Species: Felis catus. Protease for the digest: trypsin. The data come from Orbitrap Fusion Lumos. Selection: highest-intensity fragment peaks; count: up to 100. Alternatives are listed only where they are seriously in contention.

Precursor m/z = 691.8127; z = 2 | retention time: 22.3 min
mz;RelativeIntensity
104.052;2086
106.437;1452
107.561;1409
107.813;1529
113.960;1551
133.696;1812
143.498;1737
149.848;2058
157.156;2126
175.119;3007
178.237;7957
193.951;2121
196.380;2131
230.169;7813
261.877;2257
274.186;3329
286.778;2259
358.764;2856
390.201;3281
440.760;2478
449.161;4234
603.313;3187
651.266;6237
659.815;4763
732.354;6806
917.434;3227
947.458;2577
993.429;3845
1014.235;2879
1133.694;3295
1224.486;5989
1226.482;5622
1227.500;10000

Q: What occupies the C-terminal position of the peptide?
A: R, arginine.

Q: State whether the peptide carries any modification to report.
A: Yes. Modification entry: a TMT 6/10/11-plex tag on the N-terminus, carbamidomethylation on C1 and carbamidomethylation on C7.

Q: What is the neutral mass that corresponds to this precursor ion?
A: Taking the proton mass 1.00728 off the m/z and then multiplying by 2 gives 1381.611 Da.

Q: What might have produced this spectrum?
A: {"(tmt)-C(cam)NVEGQC(cam)MR": 0.98}

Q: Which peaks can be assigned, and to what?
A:
ion	m/z
whole tag	230.169
b4	732.354
y5	651.266
y3-17	449.161
y8	993.429
b1	390.201
b6	917.434
b3	603.313
y1	175.119
imm. M	104.052